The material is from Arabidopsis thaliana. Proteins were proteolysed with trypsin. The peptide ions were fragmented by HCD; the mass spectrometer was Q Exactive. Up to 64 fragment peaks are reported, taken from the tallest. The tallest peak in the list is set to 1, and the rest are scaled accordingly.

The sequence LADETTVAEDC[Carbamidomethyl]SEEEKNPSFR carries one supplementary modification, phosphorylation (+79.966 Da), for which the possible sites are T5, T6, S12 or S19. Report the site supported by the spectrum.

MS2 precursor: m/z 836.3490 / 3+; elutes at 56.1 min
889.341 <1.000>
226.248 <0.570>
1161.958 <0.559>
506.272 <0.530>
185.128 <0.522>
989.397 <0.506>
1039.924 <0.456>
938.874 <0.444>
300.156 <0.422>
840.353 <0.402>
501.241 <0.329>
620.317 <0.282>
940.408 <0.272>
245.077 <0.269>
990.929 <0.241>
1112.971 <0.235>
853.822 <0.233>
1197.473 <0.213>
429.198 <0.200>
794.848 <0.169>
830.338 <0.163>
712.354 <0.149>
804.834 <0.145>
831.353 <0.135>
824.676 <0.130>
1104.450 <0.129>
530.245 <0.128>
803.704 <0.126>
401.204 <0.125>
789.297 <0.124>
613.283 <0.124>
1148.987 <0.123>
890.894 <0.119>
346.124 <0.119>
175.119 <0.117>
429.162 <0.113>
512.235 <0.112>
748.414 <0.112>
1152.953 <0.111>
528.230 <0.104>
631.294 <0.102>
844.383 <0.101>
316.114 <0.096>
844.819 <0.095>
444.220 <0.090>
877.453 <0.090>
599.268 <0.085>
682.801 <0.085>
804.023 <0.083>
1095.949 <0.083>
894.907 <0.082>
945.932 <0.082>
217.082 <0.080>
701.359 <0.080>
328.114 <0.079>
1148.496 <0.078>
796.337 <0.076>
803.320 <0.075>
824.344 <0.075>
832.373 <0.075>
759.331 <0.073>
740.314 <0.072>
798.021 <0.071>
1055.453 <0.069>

S12 is the modified position, so the peptide reads LADETTVAEDC[Carbamidomethyl]S[Phospho]EEEKNPSFR. Compatible with y13^2 at 853.822, y14^2 at 889.341 and y15^2 at 938.874: S12. Not compatible: T6. It is S12, and not T5, that fits y14^2 at 889.341, y15^2 at 938.874 and y16^2 at 989.397. Judged by y4 at 506.272, y5 at 620.317 and y6 at 748.414, the fit is to S12 and not to S19.

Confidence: 99%
Fragment annotation: 175.119 is y1; 506.272 is y4; 620.317 is y5; 748.414 is y6; 877.453 is y7; 789.297 is y12^2; 853.822 is y13^2; 889.341 is y14^2; 938.874 is y15^2; 989.397 is y16^2; 1039.924 is y17^2; 1104.450 is y18^2; 1161.958 is y19^2; 1197.473 is y20^2; 185.128 is b2; 300.156 is b3; 429.198 is b4; 530.245 is b5; 631.294 is b6; 682.801 is y11-H3PO4^2; 740.314 is y12-H3PO4^2; 804.834 is y13-H3PO4^2; 844.819 is y13-H2O^2; 840.353 is y14-H3PO4^2; 940.408 is y16-H3PO4^2; 990.929 is y17-H3PO4^2; 1055.453 is y18-H3PO4^2; 1112.971 is y19-H3PO4^2; 1152.953 is y19-H2O^2; 1148.496 is y20-H3PO4^2; 512.235 is b5-H2O; 613.283 is b6-H2O; 712.354 is b7-H2O; 401.204 is a4; 830.338 is precursor-H2O^3; 217.082 is int DE-CO; 245.077 is int DE; 316.114 is int ADE; 328.114 is int DET-H2O; 346.124 is int DET